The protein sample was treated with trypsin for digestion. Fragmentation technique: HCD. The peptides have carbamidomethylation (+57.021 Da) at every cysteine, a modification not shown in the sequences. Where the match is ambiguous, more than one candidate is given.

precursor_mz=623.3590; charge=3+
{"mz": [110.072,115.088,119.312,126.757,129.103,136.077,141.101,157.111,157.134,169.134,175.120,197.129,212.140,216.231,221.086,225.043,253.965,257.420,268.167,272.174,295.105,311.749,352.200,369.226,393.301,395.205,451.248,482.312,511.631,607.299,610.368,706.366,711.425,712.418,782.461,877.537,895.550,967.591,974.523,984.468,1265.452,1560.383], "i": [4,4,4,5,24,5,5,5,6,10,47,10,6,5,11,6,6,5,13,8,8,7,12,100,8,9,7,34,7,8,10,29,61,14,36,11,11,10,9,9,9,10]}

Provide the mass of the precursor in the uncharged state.
1867.055 Da. Working: subtract the proton mass 1.00728 from the m/z, then multiply by 3.

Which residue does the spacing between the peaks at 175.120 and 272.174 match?
The spacing comes out at 97.054. That corresponds to proline (P), residue mass 97.053.

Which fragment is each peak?
110.072: Imm-H | 157.111: y1-H2O | 169.134: internal PV-CO | 175.120: y1 | 197.129: internal PV | 268.167: internal PVA | 272.174: y2 | 352.200: y3-NH3 | 369.226: y3 | 451.248: b4 | 482.312: y4 | 610.368: y5 | 706.366: b7 | 711.425: y6 | 782.461: y7 | 877.537: y8-H2O | 895.550: y8

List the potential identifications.
  KHGQPGTPVAIATQLPPR - 99%

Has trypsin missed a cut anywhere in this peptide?
1 missed: after K1.